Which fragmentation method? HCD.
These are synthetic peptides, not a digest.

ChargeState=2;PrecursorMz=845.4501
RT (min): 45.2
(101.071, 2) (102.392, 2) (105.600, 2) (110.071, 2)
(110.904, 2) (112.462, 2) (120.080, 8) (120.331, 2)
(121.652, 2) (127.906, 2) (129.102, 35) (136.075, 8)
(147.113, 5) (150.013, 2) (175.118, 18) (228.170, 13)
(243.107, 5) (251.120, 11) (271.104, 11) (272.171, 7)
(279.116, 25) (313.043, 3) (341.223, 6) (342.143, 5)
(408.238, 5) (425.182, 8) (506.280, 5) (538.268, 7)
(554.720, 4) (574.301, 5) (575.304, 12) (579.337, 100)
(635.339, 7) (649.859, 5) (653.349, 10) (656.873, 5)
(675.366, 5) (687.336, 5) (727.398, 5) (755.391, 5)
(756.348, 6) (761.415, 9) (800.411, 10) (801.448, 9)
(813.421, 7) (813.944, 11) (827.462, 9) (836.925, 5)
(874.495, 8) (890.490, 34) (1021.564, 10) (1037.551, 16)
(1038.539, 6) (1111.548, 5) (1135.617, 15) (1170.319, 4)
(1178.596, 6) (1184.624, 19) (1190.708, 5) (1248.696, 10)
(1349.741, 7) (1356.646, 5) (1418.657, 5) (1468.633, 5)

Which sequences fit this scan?
FMVKFFPVDPGHLR, 99%

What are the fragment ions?
579.337 y5 | 890.490 y8 | 279.116 b2 | 1184.624 y10 | 175.118 y1 | 1037.551 y9 | 228.170 VK internal | 251.120 a2 | 800.411 b6 | 653.349 b5 | 120.080 imm F | 635.339 b5-H2O | 836.925 prec-NH3^2 | 506.280 b4 | 656.873 y11^2 | 408.238 y3-NH3 | 1111.548 b9 | 110.071 imm H

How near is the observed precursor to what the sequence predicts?
The m/z calculates to 845.4503, so the error is -0.3 ppm.

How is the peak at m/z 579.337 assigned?
m/z 579.337 is identified as y5, representing the last 5 residues (PGHLR), charge 1+.

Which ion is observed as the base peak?
The m/z 579.337 peak is y5, meaning the last 5 residues (PGHLR), charge 1+.

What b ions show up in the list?
b2, b4, b5, b6 and b9.